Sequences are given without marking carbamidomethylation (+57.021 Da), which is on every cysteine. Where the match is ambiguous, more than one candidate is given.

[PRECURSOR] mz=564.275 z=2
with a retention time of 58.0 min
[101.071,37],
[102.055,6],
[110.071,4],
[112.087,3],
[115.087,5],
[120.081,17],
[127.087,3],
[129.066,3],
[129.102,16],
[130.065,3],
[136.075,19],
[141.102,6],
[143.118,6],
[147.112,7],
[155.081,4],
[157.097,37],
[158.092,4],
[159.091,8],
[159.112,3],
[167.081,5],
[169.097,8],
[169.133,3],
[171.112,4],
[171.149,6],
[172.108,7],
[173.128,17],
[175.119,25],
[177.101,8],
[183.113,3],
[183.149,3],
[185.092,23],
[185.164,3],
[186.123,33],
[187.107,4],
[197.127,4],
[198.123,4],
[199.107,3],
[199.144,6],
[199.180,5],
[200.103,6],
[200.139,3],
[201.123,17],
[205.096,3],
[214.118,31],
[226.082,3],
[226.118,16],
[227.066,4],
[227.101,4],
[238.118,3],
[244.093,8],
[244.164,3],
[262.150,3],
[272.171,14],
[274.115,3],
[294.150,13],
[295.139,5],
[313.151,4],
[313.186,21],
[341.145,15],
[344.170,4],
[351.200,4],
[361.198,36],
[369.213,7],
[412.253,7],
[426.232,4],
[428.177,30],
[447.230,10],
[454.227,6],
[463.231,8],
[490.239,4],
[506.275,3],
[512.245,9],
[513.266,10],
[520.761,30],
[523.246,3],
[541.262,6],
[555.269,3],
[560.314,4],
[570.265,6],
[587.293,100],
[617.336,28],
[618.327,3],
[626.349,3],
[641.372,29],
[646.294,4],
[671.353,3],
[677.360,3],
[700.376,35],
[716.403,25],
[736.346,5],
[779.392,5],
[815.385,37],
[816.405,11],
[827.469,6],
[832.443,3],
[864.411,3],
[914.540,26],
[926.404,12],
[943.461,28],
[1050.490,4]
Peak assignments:
- 175.12: y1 +R
- 361.20: y2 +W
- 490.24: y3 +E
- 587.29: y4 +P
- 294.15: y4(2+)
- 700.38: y5 +I
- 943.46: y7 +QD
- 520.76: y8(2+) +P
- 185.09: b2 +SP
- 313.15: b3 +Q
- 428.18: b4 +D
- 541.26: b5 +I
- 158.09: y1-NH3
- 344.17: y2-NH3
- 570.27: y4-NH3
- 463.23: y7-H2O(2+)
- 512.25: y8-NH3(2+)
- 167.08: b2-H2O
- 295.14: b3-H2O
- 523.25: b5-H2O
- 157.10: a2
- 513.27: a5
- 555.27: p-H2O(2+)
- 341.15: int(PQD)
- 454.23: int(PQDI)
- 101.07: immonium Q
- 102.06: immonium E
- 112.09: immonium R-NH3
- 159.09: immonium W
Putative IDs: {"SPQDIPEWR": 0.99}
PTMs: none
Chemical formula: C50H74N14O16
Monoisotopic mass: 1126.5407 Da
Backbone bonds with an ion: 8 of 8
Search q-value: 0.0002
From protein: Uncharacterized protein (AXG93_3556s1030, A0A176WJB8)
Position in protein: 121-129
Protein's organism: Marchantia polymorpha
Precursor neutral mass: 1126.535 Da
Order not fixed by the main ion series: none
Probably co-isolated: NVVVVGLGASGR (2+, m/z 564.33): b2 214.12, b3 313.19, b4 412.25, y5 447.23, y6 560.31, y7 617.34, y8 716.40, y10 914.54

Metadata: Organism of origin: Marchantia polymorpha. Sample details: run type: fraction series; material: thallus with rhizoids; pooled conditions: Tak-1, Tak-2, Mpfer-1, Mpmri-1; extract: strong cation exchange fractionation; fraction: SCX fraction 7. Protein cleavage by trypsin. Recorded with HCD fragmentation (instrument: Q Exactive Plus).